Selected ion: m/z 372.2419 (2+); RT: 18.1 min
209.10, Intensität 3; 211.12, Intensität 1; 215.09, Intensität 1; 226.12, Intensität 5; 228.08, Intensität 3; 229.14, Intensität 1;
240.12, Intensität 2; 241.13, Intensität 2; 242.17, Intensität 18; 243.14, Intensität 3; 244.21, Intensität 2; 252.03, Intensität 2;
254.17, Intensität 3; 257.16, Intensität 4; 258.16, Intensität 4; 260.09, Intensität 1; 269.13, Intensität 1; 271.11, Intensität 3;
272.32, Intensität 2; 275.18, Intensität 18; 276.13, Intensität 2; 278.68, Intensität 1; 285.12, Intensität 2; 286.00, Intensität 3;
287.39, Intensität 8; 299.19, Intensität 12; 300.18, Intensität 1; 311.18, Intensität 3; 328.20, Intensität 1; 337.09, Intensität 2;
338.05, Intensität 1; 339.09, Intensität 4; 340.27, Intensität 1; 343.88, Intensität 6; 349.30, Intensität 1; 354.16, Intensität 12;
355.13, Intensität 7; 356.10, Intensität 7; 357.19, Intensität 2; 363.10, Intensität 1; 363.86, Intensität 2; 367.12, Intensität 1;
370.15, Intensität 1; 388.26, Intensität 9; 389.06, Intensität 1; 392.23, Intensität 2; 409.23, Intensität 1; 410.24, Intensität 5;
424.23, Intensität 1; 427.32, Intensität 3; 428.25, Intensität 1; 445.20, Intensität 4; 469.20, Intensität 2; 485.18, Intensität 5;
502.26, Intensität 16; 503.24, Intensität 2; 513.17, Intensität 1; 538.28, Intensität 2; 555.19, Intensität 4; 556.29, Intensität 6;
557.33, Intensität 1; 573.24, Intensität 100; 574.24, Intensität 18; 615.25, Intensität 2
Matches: {"GIANLKK": "confident, 99%"}
Mods: none | Molecular formula: C33H62N10O9 | Monoisotopic mass: 742.4701 Da | Explained intensity: 62% | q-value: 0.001 | Protein match: ATP-dependent 6-phosphofructokinase (pfkA, O34529) | Residues: 85-91
What each peak is:
275.18,y2
388.26,y3
502.26,y4
573.24,y5
287.39,y5^2
242.17,b3
299.19,b6^2
257.16,y2-18
556.29,y5-17
339.09,b4-17
503.24,y4 13C
557.33,y5-17 13C
574.24,y5 13C

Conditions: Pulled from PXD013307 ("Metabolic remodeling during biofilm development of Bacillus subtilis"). The origin of the sample is Bacillus subtilis subsp. subtilis NCIB 3610 = ATCC 6051 = DSM 10. Recorded for this sample: strain: NCIB 3610; material: pellicle biofilm cells; time: 32 h. Digestion: trypsin. Which fragmentation method? HCD. The fragment scans are low resolution (about ±0.5 m/z).